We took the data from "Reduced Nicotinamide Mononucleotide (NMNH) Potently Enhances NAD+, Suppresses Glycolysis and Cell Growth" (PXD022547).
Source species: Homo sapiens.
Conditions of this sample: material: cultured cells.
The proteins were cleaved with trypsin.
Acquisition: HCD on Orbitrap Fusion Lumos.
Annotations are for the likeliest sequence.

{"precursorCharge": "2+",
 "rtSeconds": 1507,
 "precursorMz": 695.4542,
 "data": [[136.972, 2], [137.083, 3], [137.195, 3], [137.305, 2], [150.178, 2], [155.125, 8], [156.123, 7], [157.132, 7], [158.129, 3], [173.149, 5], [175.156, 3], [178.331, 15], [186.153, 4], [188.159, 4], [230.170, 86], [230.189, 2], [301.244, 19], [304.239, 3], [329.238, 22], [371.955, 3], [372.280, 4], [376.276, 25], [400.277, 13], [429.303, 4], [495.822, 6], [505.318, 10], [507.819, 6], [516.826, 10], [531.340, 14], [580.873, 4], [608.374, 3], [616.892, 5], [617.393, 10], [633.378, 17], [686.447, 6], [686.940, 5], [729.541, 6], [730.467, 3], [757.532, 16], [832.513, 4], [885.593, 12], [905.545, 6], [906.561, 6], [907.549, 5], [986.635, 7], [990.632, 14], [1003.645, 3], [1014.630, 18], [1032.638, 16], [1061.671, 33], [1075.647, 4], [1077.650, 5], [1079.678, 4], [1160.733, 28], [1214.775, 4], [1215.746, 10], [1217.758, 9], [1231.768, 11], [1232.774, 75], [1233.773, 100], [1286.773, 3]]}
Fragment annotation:
- 376.276: y1 +K(tmt)
- 505.318: y2 +E
- 990.632: y5 +AGK(tmt)
- 495.822: y5++
- 1061.671: y6 +A
- 531.340: y6++
- 329.238: b1 +(tmt)-V
- 400.277: b2 +A
- 885.593: b5 +AGK(tmt)
- 1014.630: b6 +E
- 507.819: b6++
- 301.244: a1
- 372.280: a2
- 986.635: a6
- 686.447: parent-H2O++
- 686.940: parent-NH3++
- 230.170: cleaved tag
Proposed peptide: (tmt)-VAAGK(tmt)EK(tmt)
P(correct): 0.60
Next best: something unlisted (confidence 0.40)